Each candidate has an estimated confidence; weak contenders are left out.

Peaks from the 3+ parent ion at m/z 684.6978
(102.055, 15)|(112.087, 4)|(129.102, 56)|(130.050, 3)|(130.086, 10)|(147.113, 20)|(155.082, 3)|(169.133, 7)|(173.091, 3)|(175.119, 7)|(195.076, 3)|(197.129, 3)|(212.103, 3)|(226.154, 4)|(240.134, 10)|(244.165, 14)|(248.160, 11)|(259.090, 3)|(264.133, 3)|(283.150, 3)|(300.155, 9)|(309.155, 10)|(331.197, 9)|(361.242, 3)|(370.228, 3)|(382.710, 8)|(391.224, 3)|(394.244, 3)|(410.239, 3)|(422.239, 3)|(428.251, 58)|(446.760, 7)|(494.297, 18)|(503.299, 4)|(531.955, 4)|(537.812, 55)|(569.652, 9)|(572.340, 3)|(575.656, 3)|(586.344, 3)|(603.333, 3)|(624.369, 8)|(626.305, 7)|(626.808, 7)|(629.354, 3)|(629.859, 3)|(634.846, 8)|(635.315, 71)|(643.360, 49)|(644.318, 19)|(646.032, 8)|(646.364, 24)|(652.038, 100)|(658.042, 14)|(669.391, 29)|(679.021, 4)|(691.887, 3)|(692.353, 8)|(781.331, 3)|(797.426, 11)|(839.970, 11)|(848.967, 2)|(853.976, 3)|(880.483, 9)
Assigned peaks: 102.06 [E immonium] | 112.09 [R-NH3 immonium] | 129.10 [y1-H2O] | 130.09 [y1-NH3] | 147.11 [y1] | 212.10 [internal PN] | 248.16 [y2] | 309.16 [internal PNP] | 361.24 [y3] | 370.23 [b3] | 382.71 [b7++] | 422.24 [internal PPNL] | 446.76 [b8++] | 494.30 [b9-H2O++] | 503.30 [b9++] | 537.81 [b10-H3PO4++] | 572.34 [y5] | 586.34 [b11-H3PO4++] | 626.81 [b11-NH3++] | 635.32 [b11++] | 643.36 [b12-H3PO4++] | 652.04 [prec-H3PO4+++] | 669.39 [y6] | 679.02 [prec-NH3+++] | 691.89 [b13-H3PO4++] | 692.35 [b12++] | 797.43 [b15-H3PO4++] | 853.98 [b16-H3PO4++] | 880.48 [y8]
Plausible peptides:
1. RGRPPAEKLS[Phospho]PNPPNLTK, confident
Formula: C86H147N28O28P
Cleavages seen: 11 of 17
From protein: SWI/SNF-related matrix-associated actin-dependent regulator of chromatin subfamily A member 4 (SMARCA4, P51532)
Location: 1443-1460
Organism: Homo sapiens
Order taken from the database: R1-R3, P4-E7, P14-N15

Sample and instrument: Sample species: Homo sapiens. Phosphoproteomics of human multiple myeloma cell lines to study RAS-related signaling. Here two lines, MM.1S and AMO-1, are profiled in three biological replicates each, label-free. Conditions of this sample: health: multiple myeloma; strain: AMO-1; extract: phosphopeptide enrichment (Fe3+-IMAC). Peptides were produced with trypsin as the protease. Instrument: Q Exactive Plus; fragmentation: HCD.